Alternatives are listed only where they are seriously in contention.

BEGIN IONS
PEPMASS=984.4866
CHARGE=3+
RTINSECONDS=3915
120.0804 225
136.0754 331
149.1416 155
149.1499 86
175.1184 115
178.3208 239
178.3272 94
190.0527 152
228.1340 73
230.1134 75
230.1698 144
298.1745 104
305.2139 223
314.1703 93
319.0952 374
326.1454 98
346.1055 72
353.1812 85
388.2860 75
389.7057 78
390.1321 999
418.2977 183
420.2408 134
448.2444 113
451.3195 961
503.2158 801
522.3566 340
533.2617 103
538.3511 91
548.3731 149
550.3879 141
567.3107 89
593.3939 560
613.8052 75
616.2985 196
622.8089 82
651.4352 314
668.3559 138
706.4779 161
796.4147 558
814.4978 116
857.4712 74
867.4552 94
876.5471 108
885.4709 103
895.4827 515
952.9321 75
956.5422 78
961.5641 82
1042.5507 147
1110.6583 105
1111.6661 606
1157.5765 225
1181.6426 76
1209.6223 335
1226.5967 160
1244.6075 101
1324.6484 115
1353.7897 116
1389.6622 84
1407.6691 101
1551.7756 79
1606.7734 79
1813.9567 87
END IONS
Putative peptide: [+304.2071]-DFTQVFDSYAQFEESM[+15.9949]IAAK[+304.2071]
Match confidence: very strong
Modifications: a TMTpro tag on the N-terminus, oxidation on M16 and a TMTpro tag on K20
Calculated monoisotopic mass: 2950.4556 Da
Error: -6.0 ppm
Bonds covered: 14 of 19
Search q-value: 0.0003
Source protein: Pre-mRNA-splicing factor SYF1 (XAB2, Q9HCS7)
Organism: Homo sapiens
Measured neutral mass: 2950.438 Da
Residues whose order the peaks leave open: A10-Q11, F12-M16
Fragment annotation: 120.0804 [immonium F]; 136.0754 [immonium Y]; 305.2139 [cleaved tag]; 420.2408 [b1]; 451.3195 [y1]; 522.3566 [y2]; 567.3107 [b2]; 593.3939 [y3]; 668.3559 [b3]; 706.4779 [y4]; 796.4147 [b4]; 876.5471 [y6-CH4SO]; 895.4827 [b5]; 1042.5507 [b6]; 1157.5765 [b7]; 1226.5967 [b8-H2O]; 1244.6075 [b8]; 1389.6622 [b9-H2O]; 1407.6691 [b9]; 1606.7734 [b11]

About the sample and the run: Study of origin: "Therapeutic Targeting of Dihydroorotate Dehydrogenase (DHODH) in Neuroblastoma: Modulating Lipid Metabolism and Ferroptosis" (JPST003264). Organism: Homo sapiens. Experimental condition: strain: SK-N-BE(2)C; material: cells; medium: DMEM with 10% fetal bovine serum; mixed conditions: Regorafenib vs DMSO vehicle, DHODH shRNA knockdown vs LacZ control; fraction: fraction 7. The peptides result from digestion with trypsin. Instrument: Orbitrap Fusion Lumos (fragmentation by HCD).